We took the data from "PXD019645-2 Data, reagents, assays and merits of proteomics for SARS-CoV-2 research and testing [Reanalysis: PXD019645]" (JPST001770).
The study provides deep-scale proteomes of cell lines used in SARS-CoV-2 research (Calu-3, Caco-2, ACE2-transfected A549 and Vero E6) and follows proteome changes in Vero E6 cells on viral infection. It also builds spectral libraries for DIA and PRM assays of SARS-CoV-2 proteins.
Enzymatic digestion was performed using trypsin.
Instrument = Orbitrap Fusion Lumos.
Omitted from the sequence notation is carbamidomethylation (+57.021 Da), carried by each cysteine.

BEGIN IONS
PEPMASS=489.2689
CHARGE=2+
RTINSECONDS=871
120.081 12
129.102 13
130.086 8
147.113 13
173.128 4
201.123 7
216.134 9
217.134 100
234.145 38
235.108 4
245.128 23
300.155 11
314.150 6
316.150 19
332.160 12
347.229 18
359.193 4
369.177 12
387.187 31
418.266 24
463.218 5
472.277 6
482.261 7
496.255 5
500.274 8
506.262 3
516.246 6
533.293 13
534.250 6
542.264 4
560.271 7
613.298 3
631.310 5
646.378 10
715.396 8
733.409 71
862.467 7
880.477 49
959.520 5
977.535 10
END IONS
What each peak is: 147.113 -> y1 +K; 472.277 -> y4 +LDP; 359.193 -> b4; 506.262 -> b5 +F; 129.102 -> y1-H2O; 130.086 -> y1-NH3; 977.535 -> parent; 120.081 -> F immonium
Interpretation: ASLSFLDPK (favoured) or SLVGSEGLSK as its M+1 isotope (outside chance)
Different peptides fit this precursor.
Observed mass: 976.523 Da